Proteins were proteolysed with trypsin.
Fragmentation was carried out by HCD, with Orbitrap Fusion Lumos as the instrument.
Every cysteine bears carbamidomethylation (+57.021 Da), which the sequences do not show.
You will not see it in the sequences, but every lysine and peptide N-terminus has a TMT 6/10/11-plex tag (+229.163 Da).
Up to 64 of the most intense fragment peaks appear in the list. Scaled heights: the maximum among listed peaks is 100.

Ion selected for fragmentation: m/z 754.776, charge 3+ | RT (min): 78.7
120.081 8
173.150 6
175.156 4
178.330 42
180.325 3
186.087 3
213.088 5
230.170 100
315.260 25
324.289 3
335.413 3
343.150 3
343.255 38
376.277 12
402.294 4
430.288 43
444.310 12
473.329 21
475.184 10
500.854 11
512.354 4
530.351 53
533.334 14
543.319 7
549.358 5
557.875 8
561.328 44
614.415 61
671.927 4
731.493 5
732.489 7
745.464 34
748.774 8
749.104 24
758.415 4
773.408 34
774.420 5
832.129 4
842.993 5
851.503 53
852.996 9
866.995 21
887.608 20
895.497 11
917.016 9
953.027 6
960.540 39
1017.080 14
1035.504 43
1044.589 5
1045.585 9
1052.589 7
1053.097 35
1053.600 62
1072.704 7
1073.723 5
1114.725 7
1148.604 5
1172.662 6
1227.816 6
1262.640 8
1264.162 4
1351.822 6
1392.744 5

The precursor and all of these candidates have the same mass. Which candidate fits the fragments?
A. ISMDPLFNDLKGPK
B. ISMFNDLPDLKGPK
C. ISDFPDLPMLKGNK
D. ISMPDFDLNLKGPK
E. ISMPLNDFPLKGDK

D

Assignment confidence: high, 99%
Peak identities: 230.170 is intact tag, 614.415 is y(7)++, 851.503 is y(11)++, 530.351 is y(3), 561.328 is b(3), 430.288 is b(2), 1035.504 is b(7), 960.540 is y(13)++, 343.255 is b(1), 745.464 is y(9)++, 773.408 is b(5), 315.260 is a(1), 749.104 is precursor-NH3+++, 866.995 is b(11)++, 473.329 is y(2), 887.608 is y(4), 533.334 is a(3), 444.310 is y(4)++, 376.277 is y(1), 500.854 is y(5)++, 895.497 is b(12)++, 475.184 is internal PDFD, 917.016 is y(12)++, 748.774 is precursor-H2O+++, 1262.640 is b(9), 120.081 is imm(F), 557.875 is y(6)++, 543.319 is b(3)-H2O, 1114.725 is y(6), 1227.816 is y(7), 1148.604 is b(8), 842.993 is y(11)-NH3++, 213.088 is internal PD, 549.358 is y(6)-NH3++, 671.927 is y(8)++, 402.294 is a(2)